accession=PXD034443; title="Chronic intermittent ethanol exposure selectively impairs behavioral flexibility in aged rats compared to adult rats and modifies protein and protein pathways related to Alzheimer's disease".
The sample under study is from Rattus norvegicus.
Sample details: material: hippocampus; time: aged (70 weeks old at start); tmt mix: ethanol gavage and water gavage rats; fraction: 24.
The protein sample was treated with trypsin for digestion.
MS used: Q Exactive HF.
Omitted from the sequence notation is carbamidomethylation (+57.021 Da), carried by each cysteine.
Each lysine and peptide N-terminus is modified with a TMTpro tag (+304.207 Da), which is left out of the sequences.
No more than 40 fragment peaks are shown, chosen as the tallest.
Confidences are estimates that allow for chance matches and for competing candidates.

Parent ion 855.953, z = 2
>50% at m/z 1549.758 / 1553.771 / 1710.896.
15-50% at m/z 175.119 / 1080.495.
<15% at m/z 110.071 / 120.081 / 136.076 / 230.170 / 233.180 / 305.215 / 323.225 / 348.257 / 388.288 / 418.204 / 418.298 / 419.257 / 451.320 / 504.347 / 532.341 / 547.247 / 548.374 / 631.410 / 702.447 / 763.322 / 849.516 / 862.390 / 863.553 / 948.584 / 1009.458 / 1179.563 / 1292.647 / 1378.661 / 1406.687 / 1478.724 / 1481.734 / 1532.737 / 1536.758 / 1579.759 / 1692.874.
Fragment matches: 175.12 y1 +R, 418.20 y4 +AGD, 547.25 y5 +E, 763.32 y7 +SE, 862.39 y8 +V, 1009.46 y9 +F, 1080.50 y10 +A, 1179.56 y11 +V, 1292.65 y12 +L, 419.26 b1 +N, 532.34 b2 +L, 631.41 b3 +V, 702.45 b4 +A, 849.52 b5 +F, 948.58 b6 +V, 504.35 a2, 1710.90 p, 120.08 imm F, 305.22 tag ion
Proposed peptides:
  NLVAFVSEEAGDR: 0.99
Formula: C68[13C]7H120N18[15N]2O25
Intensity explained: 49%
Bond coverage: 9 of 12
Protein match: RCG42703, isoform CRA_a (Psmg3, A6K1T8)
Neutral mass: 1709.891 Da
Order taken from the database: S7-E8, A10-D12